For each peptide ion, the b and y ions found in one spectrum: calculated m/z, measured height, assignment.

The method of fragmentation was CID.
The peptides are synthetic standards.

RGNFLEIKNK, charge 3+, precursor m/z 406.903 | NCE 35
147.113 = 2 y1
251.671 = 21 y4++
261.156 = 9 y2
294.666 = 5 b5++
316.192 = 3 y5++
328.173 = 14 b3
359.188 = 4 b6++
372.734 = 8 y6++
389.251 = 19 y3
446.269 = 2 y7++
475.241 = 100 b4
479.777 = 3 b8++
502.335 = 31 y4
503.290 = 10 y8++
531.801 = 2 y9++
536.799 = 8 b9++
588.325 = 21 b5
631.377 = 52 y5
717.368 = 21 b6
744.461 = 2 y6
830.452 = 5 b7

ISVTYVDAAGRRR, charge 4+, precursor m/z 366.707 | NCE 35
201.123 = 7 b2
229.477 = 4 y6+++
267.819 = 12 y7+++
272.675 = 2 y4++
300.842 = 12 y8+++
308.194 = 6 y5++
343.712 = 17 y6++
355.197 = 3 y9+++
388.879 = 8 y10+++
401.239 = 100 b4
421.902 = 37 y11+++
450.760 = 83 y8++
532.291 = 19 y9++
564.303 = 10 b5
582.815 = 17 y10++

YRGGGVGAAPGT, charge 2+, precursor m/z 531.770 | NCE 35
274.140 = 46 y3
345.177 = 7 y4
395.204 = 1 b9++
443.730 = 4 b10++
472.241 = 8 b11++
473.235 = 13 y6
590.305 = 3 b6
718.363 = 11 b8
789.400 = 100 b9

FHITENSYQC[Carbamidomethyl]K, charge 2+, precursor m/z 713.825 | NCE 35
285.135 = 58 b2
307.143 = 6 y2
398.219 = 41 b3
435.202 = 4 y3
499.266 = 5 b4
598.265 = 6 y4
628.309 = 11 b5
640.772 = 30 b10++
685.297 = 11 y5
742.352 = 7 b6
799.340 = 19 y6
829.384 = 4 b7
928.383 = 18 y7
992.447 = 6 b8
1029.431 = 92 y8
1120.506 = 11 b9
1142.515 = 100 y9
1280.536 = 5 b10

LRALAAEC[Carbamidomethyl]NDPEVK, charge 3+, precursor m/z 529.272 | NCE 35
236.642 = 1 y4++
246.181 = 7 y2
270.192 = 3 b2
298.698 = 7 b6++
341.230 = 1 b3
351.177 = 4 y6++
363.219 = 25 b7++
375.224 = 1 y3
431.192 = 47 y7++
443.234 = 26 b8++
454.314 = 13 b4
472.277 = 37 y4
495.713 = 15 y8++
500.256 = 14 b9++
557.769 = 24 b10++
566.751 = 4 y10++
587.304 = 23 y5
596.388 = 28 b6
606.296 = 2 b11++
670.817 = 10 b12++
701.346 = 42 y6
720.351 = 100 b13++
725.430 = 26 b7
861.377 = 25 y7
885.461 = 3 b8
990.420 = 3 y8

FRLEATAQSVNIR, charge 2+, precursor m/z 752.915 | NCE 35
288.203 = 15 y2
304.177 = 16 b2
394.225 = 1 y7++
395.216 = 2 b7++
402.246 = 7 y3
417.261 = 5 b3
444.749 = 13 y8++
459.246 = 3 b8++
480.267 = 3 y9++
501.314 = 10 y4
502.762 = 6 b9++
546.303 = 46 b4
552.296 = 2 b10++
588.346 = 23 y5
601.330 = 4 y11++
609.317 = 4 b11++
617.341 = 10 b5
665.859 = 8 b12++
679.381 = 12 y12++
716.405 = 24 y6
718.388 = 11 b6
787.442 = 35 y7
789.425 = 14 b7
888.490 = 46 y8
917.484 = 25 b8
959.527 = 100 y9
1004.516 = 12 b9
1088.569 = 36 y10
1103.584 = 25 b10
1201.654 = 69 y11
1217.627 = 34 b11
1330.711 = 25 b12

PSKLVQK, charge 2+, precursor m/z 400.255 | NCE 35
147.113 = 9 y1
185.092 = 35 b2
213.639 = 1 b4++
275.171 = 6 y2
308.213 = 15 y5++
313.187 = 13 b3
374.240 = 14 y3
426.271 = 6 b4
487.324 = 28 y4
525.340 = 10 b5
615.419 = 100 y5
653.398 = 11 b6

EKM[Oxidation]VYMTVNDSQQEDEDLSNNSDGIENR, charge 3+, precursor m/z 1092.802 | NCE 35
399.680 = 2 b6++
405.180 = 1 b3
418.204 = 28 y3
504.249 = 2 b4
531.289 = 7 y4
553.247 = 2 y10++
588.310 = 60 y5
609.789 = 3 y11++
614.273 = 2 b10++
667.312 = 8 b5
703.337 = 36 y6
721.818 = 3 b12++
731.824 = 3 y13++
785.847 = 4 b13++
789.337 = 2 y14++
790.369 = 43 y7
798.352 = 16 b6
853.859 = 8 y15++
899.400 = 18 b7
904.412 = 35 y8
907.882 = 17 b15++
917.888 = 15 y16++
972.404 = 8 b16++
981.917 = 26 y17++
998.469 = 34 b8
1018.455 = 64 y9
1025.433 = 32 y18++
1029.917 = 13 b17++
1082.947 = 3 y19++
1105.487 = 100 y10
1112.511 = 15 b9
1129.975 = 10 b19++
1139.968 = 48 y20++
1186.996 = 12 b20++
1189.502 = 20 y21++
1218.571 = 40 y11
1227.538 = 22 b10
1240.026 = 43 y22++
1244.018 = 22 b21++
1287.534 = 7 b22++
1305.547 = 20 y23++
1314.570 = 7 b11
1333.598 = 32 y12
1345.047 = 30 b23++
1373.558 = 5 b24++
1387.078 = 24 y24++
1430.100 = 27 b25++
1436.612 = 4 y25++
1442.629 = 15 b12
1462.641 = 15 y13
1494.621 = 12 b26++
1510.130 = 4 y26++
1551.643 = 11 b27++
1570.688 = 6 b13
1574.177 = 1 y27++
1577.667 = 22 y14
1699.730 = 4 b14
1706.710 = 6 y15
1814.757 = 4 b15
1834.769 = 3 y16